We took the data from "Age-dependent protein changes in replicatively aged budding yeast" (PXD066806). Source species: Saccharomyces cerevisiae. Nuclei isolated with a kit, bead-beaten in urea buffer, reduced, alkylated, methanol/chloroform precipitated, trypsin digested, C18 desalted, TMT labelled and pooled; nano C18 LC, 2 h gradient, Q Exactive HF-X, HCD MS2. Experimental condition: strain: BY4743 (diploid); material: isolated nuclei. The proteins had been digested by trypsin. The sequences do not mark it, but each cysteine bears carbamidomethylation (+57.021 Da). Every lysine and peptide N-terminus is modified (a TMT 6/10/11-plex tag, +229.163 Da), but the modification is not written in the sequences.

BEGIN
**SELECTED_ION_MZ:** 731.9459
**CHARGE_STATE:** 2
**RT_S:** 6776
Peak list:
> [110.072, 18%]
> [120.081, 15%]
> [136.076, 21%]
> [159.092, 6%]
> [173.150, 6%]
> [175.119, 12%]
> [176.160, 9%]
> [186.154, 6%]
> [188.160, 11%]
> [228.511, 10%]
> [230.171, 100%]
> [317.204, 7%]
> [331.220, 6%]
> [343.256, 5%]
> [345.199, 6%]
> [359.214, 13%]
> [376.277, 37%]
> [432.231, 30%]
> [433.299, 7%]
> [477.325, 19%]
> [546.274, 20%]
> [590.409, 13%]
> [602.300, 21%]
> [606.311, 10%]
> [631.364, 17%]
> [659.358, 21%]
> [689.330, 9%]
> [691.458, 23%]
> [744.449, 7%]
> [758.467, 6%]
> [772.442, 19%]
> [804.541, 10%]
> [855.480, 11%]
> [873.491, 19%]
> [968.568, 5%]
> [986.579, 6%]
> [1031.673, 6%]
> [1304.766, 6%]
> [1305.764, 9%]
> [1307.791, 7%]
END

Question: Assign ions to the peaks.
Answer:
y1+ +K	376.277
y2+ +T	477.325
y3+ +I	590.409
y4+ +T	691.458
y5+ +L	804.541
y7+ +NL	1031.673
b1+ +S	317.204
b2+ +D	432.231
b3+ +N	546.274
b4+ +L	659.358
b5+ +L	772.442
b6+ +T	873.491
b7+ +I	986.579
b6-H2O+	855.480
b7-H2O+	968.568
a4+	631.364
a5+	744.449
intact tag	230.171

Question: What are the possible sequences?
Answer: SDNLLTITK 0.99

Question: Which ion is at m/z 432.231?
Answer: At m/z 432.231: b2+, corresponding to the first 2 residues (SD), charge 1+.

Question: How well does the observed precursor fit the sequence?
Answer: Theoretical m/z = 731.9477, thus error = -2.5 ppm.